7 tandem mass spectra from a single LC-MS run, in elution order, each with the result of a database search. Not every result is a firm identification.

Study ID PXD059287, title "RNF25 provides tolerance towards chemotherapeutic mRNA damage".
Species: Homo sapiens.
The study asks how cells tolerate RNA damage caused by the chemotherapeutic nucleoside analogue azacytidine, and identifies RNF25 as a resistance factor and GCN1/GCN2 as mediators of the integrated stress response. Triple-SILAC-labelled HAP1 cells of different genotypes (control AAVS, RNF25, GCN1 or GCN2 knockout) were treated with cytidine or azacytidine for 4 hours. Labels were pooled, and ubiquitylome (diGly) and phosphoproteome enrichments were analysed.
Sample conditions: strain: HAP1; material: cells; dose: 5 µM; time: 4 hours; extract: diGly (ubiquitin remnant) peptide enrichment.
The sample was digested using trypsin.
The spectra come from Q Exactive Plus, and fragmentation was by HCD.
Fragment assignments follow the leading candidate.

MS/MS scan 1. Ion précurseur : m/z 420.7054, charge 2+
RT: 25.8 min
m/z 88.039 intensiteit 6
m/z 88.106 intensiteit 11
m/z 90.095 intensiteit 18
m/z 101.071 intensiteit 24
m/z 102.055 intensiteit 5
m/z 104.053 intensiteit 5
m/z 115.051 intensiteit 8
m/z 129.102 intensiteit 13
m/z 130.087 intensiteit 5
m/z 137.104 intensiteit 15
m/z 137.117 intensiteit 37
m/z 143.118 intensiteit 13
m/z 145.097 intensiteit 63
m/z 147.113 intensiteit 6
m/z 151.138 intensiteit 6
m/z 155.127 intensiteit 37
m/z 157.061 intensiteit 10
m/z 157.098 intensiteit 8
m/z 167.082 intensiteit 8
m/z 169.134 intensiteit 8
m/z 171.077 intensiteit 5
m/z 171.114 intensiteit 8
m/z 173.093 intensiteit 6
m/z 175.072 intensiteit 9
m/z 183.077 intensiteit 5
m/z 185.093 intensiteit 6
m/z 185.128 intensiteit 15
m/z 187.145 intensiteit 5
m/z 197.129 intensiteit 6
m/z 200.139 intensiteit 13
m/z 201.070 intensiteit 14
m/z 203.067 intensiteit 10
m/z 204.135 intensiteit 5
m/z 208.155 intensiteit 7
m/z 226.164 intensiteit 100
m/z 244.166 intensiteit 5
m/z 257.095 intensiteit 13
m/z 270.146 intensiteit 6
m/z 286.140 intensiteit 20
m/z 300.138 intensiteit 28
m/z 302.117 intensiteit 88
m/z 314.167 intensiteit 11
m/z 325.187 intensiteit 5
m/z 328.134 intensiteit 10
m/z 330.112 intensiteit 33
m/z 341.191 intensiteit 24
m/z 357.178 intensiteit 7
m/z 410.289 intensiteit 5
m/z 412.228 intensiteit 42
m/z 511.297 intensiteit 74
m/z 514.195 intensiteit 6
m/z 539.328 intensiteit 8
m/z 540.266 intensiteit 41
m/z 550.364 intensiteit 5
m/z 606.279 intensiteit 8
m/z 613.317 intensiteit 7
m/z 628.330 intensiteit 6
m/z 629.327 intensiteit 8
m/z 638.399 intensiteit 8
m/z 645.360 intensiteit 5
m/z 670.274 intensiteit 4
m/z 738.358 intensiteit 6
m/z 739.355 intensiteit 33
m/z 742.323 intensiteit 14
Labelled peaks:
ion	m/z
y1	155.127
y2	226.164
y3	341.191
y4	412.228
y5	511.297
y6	739.355
b2	330.112
y1-H2O	137.117
y2-H2O	208.155
a2	302.117
VA-CO internal	143.118
VA internal	171.114
VAD internal	286.140
C[+125.0477]V-CO internal	300.138
C[+125.0477]V internal	328.134
VADA internal	357.178
C[+125.0477]VAD internal	514.195
imm(D)	88.039
Likeliest peptide: TC[+125.0477]VADAK[+8.0142] (90%)
Protein: Rho GTPase-activating protein 45 (ARHGAP45, Q92619)

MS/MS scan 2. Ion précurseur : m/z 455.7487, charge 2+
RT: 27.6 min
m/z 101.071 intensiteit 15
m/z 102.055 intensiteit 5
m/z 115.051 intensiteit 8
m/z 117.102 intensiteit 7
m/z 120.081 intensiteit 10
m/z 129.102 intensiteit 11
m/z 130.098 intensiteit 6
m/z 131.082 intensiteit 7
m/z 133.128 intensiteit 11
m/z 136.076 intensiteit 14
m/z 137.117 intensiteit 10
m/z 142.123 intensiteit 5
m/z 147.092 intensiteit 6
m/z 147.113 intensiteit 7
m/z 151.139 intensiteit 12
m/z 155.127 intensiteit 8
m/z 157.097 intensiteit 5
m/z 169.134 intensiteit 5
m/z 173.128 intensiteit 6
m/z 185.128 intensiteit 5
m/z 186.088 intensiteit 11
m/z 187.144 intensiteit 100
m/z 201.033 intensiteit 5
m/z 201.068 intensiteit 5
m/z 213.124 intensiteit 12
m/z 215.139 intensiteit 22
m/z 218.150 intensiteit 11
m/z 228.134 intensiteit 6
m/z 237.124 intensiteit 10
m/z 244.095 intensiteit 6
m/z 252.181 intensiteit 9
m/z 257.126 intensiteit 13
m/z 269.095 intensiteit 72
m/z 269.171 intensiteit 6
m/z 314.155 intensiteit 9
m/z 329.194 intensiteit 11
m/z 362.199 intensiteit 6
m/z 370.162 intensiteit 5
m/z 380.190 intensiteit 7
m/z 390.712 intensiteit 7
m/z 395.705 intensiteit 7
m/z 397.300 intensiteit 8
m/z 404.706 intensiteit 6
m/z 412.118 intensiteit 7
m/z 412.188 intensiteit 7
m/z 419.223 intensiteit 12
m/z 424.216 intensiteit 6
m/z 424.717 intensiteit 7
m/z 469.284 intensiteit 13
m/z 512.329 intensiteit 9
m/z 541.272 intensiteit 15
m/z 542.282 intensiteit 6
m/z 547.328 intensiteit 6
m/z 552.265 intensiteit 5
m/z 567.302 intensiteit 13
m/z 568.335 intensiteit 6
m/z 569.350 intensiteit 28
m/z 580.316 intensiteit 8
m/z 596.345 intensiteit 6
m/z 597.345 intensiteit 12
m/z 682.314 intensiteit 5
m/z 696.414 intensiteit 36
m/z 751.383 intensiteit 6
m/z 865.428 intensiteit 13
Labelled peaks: none
Likeliest peptide: no peptide assigned

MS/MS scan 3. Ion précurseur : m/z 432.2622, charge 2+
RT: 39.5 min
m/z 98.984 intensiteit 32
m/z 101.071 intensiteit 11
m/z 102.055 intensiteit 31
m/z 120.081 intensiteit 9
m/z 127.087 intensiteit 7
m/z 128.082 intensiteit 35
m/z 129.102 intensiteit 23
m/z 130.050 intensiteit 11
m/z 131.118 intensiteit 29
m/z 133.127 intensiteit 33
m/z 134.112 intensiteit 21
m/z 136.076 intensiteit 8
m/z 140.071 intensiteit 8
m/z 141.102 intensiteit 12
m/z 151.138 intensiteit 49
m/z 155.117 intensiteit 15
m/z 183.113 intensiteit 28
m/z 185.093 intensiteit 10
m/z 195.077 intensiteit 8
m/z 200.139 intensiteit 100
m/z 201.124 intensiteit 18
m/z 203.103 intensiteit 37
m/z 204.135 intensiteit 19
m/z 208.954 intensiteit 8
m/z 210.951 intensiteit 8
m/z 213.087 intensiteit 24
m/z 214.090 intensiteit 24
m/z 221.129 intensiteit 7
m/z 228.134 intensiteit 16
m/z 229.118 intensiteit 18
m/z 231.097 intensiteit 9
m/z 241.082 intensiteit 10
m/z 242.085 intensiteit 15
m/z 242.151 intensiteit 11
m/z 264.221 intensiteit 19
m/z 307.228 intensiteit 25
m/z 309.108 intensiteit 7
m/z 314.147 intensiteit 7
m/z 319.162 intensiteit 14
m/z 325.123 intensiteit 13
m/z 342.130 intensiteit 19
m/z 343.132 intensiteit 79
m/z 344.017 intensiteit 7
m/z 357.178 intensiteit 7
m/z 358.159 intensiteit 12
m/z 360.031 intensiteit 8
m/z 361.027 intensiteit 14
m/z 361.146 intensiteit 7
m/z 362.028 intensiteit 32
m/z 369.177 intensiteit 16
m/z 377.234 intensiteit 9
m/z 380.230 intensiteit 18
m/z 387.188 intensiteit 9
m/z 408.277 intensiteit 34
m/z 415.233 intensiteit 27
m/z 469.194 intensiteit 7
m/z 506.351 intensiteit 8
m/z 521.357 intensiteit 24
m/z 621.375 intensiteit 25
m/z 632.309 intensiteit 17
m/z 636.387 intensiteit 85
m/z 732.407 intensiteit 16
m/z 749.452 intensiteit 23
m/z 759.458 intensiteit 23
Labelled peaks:
ion	m/z
y1	151.138
y3	307.228
y4	408.277
y5	521.357
y6	636.387
b2	228.134
y1-H2O	133.127
y1-NH3	134.112
a2	200.139
DITG internal	387.188
Likeliest peptide: NLDITGVK(+4.03) (99%)
Share of listed intensity explained: 30%; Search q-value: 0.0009; Protein: SAFB-like transcription modulator (SLTM, Q9NWH9); Residues the ladder does not order: N1-L2, G6-V7

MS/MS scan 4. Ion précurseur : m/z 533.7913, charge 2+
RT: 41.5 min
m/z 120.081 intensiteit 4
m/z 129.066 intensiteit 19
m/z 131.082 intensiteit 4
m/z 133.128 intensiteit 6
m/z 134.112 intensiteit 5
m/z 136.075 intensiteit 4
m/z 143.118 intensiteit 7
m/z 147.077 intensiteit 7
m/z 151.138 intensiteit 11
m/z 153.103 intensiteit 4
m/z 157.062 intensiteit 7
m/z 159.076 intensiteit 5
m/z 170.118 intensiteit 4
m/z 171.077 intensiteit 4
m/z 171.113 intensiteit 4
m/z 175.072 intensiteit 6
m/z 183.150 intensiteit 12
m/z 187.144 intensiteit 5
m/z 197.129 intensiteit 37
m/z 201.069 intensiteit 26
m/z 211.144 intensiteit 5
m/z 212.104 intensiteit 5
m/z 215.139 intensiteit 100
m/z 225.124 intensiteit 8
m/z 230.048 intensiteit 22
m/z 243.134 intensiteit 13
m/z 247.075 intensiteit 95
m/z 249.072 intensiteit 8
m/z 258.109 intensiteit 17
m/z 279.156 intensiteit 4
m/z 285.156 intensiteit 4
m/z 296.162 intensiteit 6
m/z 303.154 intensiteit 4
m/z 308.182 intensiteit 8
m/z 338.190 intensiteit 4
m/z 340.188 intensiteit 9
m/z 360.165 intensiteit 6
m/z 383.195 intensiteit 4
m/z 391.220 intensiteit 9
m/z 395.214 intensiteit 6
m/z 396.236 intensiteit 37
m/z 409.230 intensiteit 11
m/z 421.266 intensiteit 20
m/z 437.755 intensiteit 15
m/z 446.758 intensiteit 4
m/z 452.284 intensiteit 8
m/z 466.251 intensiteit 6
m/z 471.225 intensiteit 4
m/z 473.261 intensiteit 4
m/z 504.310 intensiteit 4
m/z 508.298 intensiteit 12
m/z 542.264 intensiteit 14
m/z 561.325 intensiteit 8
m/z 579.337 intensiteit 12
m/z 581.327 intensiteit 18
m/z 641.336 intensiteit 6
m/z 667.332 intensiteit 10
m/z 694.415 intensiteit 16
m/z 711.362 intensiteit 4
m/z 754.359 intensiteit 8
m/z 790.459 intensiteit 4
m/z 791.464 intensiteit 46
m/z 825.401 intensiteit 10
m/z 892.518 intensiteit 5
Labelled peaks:
ion	m/z
y1	151.138
y4	452.284
y5	581.327
y6	694.415
y7	791.464
y7++	396.236
y8	892.518
y8++	446.758
b2	175.072
y1-H2O	133.128
y1-NH3	134.112
y8-H2O++	437.755
b2-H2O	157.062
b3-H2O	258.109
a2	147.077
PIE internal	340.188
PIEM internal	471.225
PIEMA internal	542.264
PIEMAV internal	641.336
Likeliest peptide: SSTPIEMAVK(+4.03) (99%)
Share of listed intensity explained: 30%; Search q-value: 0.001; Protein: CTP synthase 2 (CTPS2, Q9NRF8); Residues the ladder does not order: M7-V9

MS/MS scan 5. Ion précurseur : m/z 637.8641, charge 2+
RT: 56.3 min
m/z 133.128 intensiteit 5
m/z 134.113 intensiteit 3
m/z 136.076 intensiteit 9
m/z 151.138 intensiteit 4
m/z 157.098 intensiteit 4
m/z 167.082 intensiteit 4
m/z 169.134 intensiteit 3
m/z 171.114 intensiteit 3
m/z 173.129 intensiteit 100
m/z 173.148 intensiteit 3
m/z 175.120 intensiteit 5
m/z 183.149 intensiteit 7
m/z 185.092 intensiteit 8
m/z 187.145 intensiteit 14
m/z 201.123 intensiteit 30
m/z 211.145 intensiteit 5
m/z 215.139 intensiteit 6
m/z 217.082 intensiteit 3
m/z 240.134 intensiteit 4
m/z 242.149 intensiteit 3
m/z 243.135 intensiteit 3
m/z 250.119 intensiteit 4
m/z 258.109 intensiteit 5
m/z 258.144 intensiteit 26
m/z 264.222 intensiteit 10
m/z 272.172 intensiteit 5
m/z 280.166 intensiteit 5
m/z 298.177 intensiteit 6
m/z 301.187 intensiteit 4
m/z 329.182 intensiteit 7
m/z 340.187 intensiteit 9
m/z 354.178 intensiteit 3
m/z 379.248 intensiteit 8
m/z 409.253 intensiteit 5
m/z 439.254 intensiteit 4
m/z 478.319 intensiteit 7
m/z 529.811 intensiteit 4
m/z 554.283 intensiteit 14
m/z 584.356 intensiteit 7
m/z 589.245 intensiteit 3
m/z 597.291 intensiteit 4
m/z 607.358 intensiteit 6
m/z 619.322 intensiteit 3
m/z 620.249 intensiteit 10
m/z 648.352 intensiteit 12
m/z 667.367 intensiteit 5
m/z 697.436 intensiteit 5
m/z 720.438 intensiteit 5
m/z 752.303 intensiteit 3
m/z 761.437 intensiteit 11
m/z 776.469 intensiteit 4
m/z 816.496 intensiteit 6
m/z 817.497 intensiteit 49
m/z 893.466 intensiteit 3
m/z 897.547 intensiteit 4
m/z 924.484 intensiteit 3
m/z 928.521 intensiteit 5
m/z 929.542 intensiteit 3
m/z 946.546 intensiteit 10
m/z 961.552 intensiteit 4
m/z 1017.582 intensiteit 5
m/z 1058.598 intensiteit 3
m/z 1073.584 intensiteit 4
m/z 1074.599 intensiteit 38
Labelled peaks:
ion	m/z
y1	151.138
y2	264.222
y3	379.248
y4	478.319
y5	607.358
y6	720.438
y7	817.497
y7++	409.253
y8	946.546
y9	1017.582
y10	1074.599
b2	201.123
b3	258.144
b4	329.182
y1-H2O	133.128
y1-NH3	134.113
y8-H2O	928.521
b3-H2O	240.134
a2	173.129
a4	301.187
LG internal	171.114
PL-CO internal	183.149
PL internal	211.145
LE-CO internal	215.139
LGA internal	242.149
LE internal	243.135
GAE internal	258.109
EPL internal	340.187
PLEV internal	439.254
PLEVD internal	554.283
PLEVDL internal	667.367
Likeliest peptide: SLGAEPLEVDLK(+4.03) (99%)
Share of listed intensity explained: 70%; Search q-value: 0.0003; Protein: NAD(P) transhydrogenase, mitochondrial (NNT, Q13423); Residues the ladder does not order: S1-L2

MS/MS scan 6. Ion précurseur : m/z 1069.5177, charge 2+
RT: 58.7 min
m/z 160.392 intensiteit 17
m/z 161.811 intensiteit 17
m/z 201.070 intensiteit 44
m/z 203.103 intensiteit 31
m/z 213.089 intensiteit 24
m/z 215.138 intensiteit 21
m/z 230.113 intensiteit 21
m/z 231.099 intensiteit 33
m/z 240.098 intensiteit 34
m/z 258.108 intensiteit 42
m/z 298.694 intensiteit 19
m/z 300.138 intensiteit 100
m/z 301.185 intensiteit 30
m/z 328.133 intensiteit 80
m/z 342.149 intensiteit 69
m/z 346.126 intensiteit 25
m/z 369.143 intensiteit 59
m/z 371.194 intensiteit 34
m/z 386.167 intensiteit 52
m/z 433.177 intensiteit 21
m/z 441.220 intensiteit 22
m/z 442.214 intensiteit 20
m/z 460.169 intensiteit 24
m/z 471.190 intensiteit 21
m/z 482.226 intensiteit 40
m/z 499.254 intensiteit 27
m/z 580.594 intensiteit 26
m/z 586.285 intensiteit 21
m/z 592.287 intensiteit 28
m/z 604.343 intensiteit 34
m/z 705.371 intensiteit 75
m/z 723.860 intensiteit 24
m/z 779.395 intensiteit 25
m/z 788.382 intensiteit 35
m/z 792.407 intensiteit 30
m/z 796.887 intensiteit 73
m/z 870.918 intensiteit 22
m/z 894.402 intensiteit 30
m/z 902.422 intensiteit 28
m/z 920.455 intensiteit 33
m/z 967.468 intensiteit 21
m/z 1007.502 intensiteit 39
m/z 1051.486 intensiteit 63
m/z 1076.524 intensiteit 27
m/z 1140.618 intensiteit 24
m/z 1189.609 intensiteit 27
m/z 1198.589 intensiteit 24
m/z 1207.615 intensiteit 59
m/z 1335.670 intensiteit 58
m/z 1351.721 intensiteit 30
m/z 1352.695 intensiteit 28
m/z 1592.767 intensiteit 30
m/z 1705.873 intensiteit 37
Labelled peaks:
ion	m/z
y3	433.177
b2	231.099
b3	346.126
b4	460.169
b5	592.287
b6	705.371
b7	792.407
b8	920.455
b9	1007.502
b11	1207.615
b12	1335.670
b14	1592.767
b14++	796.887
b15	1705.873
b16++	967.468
b2-H2O	213.089
b10-H2O	1076.524
b11-H2O	1189.609
b13-NH3++	723.860
b14-NH3++	788.382
a2	203.103
QE-CO internal	230.113
QE-H2O internal	240.098
QE internal	258.108
C[+125.0477]V-CO internal	300.138
C[+125.0477]V internal	328.133
LC[+125.0477] internal	342.149
QEL internal	371.194
QQE internal	386.167
LC[+125.0477]V internal	441.220
ELC[+125.0477] internal	471.190
IQQE internal	499.254
Likeliest peptide: TEDNK[+4.0251]LSQSSIQQELC[+125.0477]VS (90%)
Protein: Zinc finger CCCH domain-containing protein 13 (ZC3H13, Q5T200)

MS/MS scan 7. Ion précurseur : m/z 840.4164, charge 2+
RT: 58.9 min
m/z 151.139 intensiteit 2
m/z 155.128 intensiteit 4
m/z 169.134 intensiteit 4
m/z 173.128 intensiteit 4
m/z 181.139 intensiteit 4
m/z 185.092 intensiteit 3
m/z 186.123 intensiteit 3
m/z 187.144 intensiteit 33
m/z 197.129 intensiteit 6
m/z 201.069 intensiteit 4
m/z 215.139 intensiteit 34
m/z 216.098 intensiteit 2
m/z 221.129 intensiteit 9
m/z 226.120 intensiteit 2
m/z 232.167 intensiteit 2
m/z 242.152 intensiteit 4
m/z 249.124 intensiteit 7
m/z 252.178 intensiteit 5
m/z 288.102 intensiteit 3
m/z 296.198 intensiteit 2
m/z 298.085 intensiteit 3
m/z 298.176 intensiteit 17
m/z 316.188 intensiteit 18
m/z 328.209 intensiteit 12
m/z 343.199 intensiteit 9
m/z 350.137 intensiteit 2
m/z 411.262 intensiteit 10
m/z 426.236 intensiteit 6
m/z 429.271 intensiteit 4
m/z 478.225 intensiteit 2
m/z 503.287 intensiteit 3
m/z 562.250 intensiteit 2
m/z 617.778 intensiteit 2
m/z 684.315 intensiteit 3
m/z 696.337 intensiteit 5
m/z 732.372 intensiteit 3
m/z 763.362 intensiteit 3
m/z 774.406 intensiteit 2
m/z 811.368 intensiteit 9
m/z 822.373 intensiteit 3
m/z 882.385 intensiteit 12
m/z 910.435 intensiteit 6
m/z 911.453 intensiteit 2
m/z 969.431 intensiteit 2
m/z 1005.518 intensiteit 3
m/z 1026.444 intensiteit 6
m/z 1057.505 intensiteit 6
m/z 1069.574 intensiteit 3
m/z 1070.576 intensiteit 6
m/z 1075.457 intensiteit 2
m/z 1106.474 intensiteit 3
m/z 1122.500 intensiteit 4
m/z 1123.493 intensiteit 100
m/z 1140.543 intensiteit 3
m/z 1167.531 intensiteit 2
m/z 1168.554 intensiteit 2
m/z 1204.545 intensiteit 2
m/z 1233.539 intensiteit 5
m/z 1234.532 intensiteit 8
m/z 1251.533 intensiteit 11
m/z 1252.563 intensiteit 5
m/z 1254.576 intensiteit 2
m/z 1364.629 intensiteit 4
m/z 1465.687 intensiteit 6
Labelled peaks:
ion	m/z
y1	181.139
y2	328.209
y6	882.385
y7	969.431
y8	1026.444
y9	1123.493
y9++	562.250
y10	1251.533
y11	1364.629
y12	1465.687
b2	215.139
b3	316.188
b4	429.271
y9-NH3	1106.474
y10-H2O	1233.539
y10-NH3	1234.532
b2-H2O	197.129
b3-H2O	298.176
b4-H2O	411.262
a2	187.144
SP internal	185.092
QP internal	226.120
LQ internal	242.152
TLQ internal	343.199
Likeliest peptide: TITLQPGSPC[+125.0477]NDFR[+6.0201] (90%)
Protein: Disintegrin and metalloproteinase domain-containing protein 10 (ADAM10, O14672)